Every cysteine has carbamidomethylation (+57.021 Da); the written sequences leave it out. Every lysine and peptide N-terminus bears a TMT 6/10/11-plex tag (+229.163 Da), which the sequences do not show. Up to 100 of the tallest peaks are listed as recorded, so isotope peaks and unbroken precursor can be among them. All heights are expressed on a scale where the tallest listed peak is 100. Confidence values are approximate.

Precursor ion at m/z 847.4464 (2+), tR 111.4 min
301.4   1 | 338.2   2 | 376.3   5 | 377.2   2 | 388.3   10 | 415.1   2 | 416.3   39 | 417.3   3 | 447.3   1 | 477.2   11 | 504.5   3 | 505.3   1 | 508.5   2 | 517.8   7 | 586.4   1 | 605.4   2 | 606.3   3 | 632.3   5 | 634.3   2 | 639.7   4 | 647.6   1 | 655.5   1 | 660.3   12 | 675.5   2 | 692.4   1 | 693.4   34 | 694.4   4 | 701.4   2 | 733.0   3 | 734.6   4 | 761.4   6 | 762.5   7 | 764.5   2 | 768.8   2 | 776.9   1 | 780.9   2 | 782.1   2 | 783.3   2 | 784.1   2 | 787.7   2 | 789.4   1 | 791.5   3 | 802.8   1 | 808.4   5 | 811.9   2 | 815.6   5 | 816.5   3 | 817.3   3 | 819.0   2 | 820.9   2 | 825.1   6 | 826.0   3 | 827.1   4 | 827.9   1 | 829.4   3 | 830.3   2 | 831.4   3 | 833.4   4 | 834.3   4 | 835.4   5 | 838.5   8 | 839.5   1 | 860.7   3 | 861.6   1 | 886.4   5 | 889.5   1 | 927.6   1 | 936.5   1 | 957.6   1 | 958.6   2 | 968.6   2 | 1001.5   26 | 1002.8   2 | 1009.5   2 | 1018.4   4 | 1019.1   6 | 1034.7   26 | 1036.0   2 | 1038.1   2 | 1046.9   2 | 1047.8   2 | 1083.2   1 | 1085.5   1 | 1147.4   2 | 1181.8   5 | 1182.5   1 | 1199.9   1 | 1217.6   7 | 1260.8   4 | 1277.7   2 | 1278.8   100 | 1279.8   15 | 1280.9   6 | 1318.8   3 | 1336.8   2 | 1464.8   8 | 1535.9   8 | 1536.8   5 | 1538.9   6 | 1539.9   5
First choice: WPFPEDSETK [0.99]
Error: +1.0 ppm; Neutral mass: 1692.878 Da; Order not fixed by the main ion series: P4-E5
Ions assigned:
mz,ion
376.3,y1
377.2,y1 iso1
388.3,a1
416.3,b1
417.3,b1 iso1
477.2,y2
517.8,y7++
606.3,y3
632.3,a3
660.3,b3
675.5,y4-H2O
693.4,y4
694.4,y4 iso1
791.5,y5-NH3
808.4,y5
838.5,precursor-H2O++
886.4,b5
1001.5,b6
1034.7,y7
1181.8,y8
1217.6,b8
1278.8,y9
1279.8,y9 iso1
1318.8,b9

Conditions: Origin (species): Paratrimastix pyriformis. Sample conditions: material: cells; tmt channels: differential centrifugation subcellular fractions (LOPIT). The protein sample was treated with trypsin for digestion. Instrument: Orbitrap Fusion; fragmentation: CID. Low-resolution MS/MS; allow 0.5 m/z on fragment masses.